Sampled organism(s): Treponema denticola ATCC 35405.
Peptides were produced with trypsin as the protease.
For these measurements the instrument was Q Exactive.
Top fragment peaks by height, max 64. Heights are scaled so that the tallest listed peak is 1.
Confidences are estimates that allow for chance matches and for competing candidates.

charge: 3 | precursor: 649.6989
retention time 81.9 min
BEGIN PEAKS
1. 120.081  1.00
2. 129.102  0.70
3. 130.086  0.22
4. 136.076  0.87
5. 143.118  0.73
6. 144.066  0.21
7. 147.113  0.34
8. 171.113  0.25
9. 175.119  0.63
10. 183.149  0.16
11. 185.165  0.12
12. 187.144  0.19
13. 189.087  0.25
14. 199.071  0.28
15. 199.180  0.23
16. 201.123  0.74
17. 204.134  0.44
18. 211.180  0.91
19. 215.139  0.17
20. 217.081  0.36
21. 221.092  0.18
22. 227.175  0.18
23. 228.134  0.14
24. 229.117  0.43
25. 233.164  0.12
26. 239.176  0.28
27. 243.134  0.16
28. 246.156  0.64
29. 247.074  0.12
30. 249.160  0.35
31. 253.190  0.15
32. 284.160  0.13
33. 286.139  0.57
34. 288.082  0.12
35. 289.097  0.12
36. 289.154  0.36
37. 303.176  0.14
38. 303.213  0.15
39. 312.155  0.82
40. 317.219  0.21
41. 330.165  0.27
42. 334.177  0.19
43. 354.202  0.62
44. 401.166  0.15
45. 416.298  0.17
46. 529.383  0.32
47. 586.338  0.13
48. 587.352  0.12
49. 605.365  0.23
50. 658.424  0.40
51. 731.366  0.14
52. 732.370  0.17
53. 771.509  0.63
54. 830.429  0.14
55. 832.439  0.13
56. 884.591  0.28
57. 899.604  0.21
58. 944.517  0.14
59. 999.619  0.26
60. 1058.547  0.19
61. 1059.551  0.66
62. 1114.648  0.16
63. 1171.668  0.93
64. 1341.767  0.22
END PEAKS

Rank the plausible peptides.
1. DTILYGIGDDILELIKR | 99%

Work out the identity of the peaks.
136.076 [imm. Y], 175.119 [y1], 189.087 [a2], 199.071 [b2-18], 217.081 [b2], 228.134 [int(GIG)], 286.139 [int(IGD)], 288.082 [int(GDD)], 303.213 [y2], 312.155 [b3-18], 330.165 [b3], 334.177 [int(LYG)], 401.166 [int(IGDD)], 416.298 [y3], 529.383 [y4], 586.338 [y10^2], 658.424 [y5], 771.509 [y6], 884.591 [y7], 999.619 [y8], 1114.648 [y9], 1171.668 [y10], 1341.767 [y12]